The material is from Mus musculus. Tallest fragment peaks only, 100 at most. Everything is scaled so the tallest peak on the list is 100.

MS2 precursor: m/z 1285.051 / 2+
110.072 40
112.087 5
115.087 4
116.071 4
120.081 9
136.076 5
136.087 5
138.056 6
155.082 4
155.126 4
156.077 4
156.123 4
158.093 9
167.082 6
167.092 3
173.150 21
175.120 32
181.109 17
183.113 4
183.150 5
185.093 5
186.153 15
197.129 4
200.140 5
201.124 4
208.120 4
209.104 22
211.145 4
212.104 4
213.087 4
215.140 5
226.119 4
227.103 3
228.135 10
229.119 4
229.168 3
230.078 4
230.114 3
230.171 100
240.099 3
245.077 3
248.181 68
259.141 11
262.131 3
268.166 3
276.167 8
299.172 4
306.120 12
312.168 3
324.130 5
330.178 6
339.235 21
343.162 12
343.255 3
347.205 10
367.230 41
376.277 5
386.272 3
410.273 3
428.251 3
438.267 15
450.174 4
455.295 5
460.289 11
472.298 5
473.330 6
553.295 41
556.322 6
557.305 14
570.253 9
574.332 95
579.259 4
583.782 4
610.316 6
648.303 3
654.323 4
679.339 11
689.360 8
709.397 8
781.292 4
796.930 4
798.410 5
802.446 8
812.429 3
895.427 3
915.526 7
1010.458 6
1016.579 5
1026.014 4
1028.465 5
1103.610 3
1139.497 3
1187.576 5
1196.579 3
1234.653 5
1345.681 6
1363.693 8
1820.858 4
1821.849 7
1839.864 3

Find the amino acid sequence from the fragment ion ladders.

A neutral mass of 2568.087 Da follows from the precursor at m/z 1285.051 with charge 2+.

y series, read from the C-terminus, starting from water plus a proton (19.018):
y1 175.120: +156.102 = R
y2 276.167: +101.047 = T
y3 347.205: +71.038 = A
y4 460.289: +113.084 = L/I
y5 574.332: +114.043 = N
y6 689.360: +115.028 = D
y7 802.446: +113.086 = L/I
y8 915.526: +113.080 = L/I
y9 1016.579: +101.053 = T
y10 1103.610: +87.031 = S
y11 1234.653: +131.043 = M
y12 1363.693: +129.040 = E
What remains between the final y ion and the whole peptide (MH+)? 1205.40 = a gap of unknown composition

b ladder, read from the N-terminal end, beginning with a proton (1.007):
b1 367.230: +366.223 = H with the terminal +229.16
b2 438.267: +71.037 = A
b3 553.295: +115.028 = D
b4 610.316: +57.021 = G

Given the precursor mass, the b ion at 610.316 and the y ion at 1363.693 break bonds that are 596.09 apart: a gap of unknown composition

The steps fix (+229.16)-HADG{596.09}EMSTLLDNLATR, where a mass stands for residues that they leave open. Each L may be isoleucine.

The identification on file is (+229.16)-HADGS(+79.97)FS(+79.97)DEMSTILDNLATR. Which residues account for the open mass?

596.09 Da is S(+79.97)FS(+79.97)D, whose residues add up to 596.092.
Peptide mass: 2568.081 Da (calculated).

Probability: 0.95
Ion assignments: y1 (175.120) | y2 (276.167) | y3 (347.205) | y4 (460.289) | y5 (574.332) | y6 (689.360) | y7 (802.446) | y8 (915.526) | y9 (1016.579) | y10 (1103.610) | y11 (1234.653) | y12 (1363.693) | b1 (367.230) | b2 (438.267) | b3 (553.295) | b4 (610.316) | y1-17 (158.093) | y2-17 (259.141) | y3-17 (330.178) | y5-18 (556.322) | y5-17 (557.305) | y12-18 (1345.681) | b5-98 (679.339) | a1 (339.235) | a2 (410.273) | int(TI-18) (197.129) | int(NL-28) (200.140) | int(LD-28) (201.124) | int(TI) (215.140) | int(NL) (228.135) | int(LD) (229.119) | int(DN) (230.078) | int(DE) (245.077) | int(NLA) (299.172) | int(LDN) (343.162) | imm H (110.072) | imm R-17 (112.087) | imm F (120.081) | tag ion (230.171)